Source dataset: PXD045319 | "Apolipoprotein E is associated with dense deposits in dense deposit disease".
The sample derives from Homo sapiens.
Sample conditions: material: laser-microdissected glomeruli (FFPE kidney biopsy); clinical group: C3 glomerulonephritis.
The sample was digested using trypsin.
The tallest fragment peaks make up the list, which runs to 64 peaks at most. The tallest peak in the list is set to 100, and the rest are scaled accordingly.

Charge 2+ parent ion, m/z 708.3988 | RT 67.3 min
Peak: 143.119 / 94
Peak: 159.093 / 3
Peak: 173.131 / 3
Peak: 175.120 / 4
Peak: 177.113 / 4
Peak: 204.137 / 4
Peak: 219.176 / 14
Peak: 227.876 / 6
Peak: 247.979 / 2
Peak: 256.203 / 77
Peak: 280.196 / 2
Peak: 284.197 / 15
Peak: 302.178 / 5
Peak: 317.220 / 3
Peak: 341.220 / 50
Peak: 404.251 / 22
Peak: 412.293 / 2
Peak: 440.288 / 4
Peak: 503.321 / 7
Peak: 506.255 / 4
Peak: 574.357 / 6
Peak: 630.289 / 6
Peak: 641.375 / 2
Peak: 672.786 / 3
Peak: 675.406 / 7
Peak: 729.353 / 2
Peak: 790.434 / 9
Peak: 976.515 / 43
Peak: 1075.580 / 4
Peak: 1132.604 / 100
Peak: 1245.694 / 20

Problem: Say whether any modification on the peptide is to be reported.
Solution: Yes, the following: carbamidomethylation on the N-terminus.

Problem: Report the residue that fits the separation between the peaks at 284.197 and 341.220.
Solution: Taking the difference yields 57.023, in agreement with glycine (G), residue mass 57.021.

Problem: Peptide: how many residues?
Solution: A total of 13 residues.

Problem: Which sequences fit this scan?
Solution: (+57.02)-ILGVWDTAVSLGK [0.85]

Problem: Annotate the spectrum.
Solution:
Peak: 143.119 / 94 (a1)
Peak: 159.093 / 3 (imm(W))
Peak: 173.131 / 3 (none)
Peak: 175.120 / 4 (none)
Peak: 177.113 / 4 (none)
Peak: 204.137 / 4 (y2)
Peak: 219.176 / 14 (none)
Peak: 227.876 / 6 (none)
Peak: 247.979 / 2 (none)
Peak: 256.203 / 77 (a2)
Peak: 280.196 / 2 (none)
Peak: 284.197 / 15 (b2)
Peak: 302.178 / 5 (none)
Peak: 317.220 / 3 (y3)
Peak: 341.220 / 50 (b3)
Peak: 404.251 / 22 (y4)
Peak: 412.293 / 2 (a4)
Peak: 440.288 / 4 (b4)
Peak: 503.321 / 7 (y5)
Peak: 506.255 / 4 (none)
Peak: 574.357 / 6 (y6)
Peak: 630.289 / 6 (none)
Peak: 641.375 / 2 (none)
Peak: 672.786 / 3 (none)
Peak: 675.406 / 7 (y7)
Peak: 729.353 / 2 (none)
Peak: 790.434 / 9 (y8)
Peak: 976.515 / 43 (y9)
Peak: 1075.580 / 4 (y10)
Peak: 1132.604 / 100 (y11)
Peak: 1245.694 / 20 (y12)

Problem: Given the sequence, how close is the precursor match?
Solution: m/z (calc) = 708.3983; error = +0.7 ppm.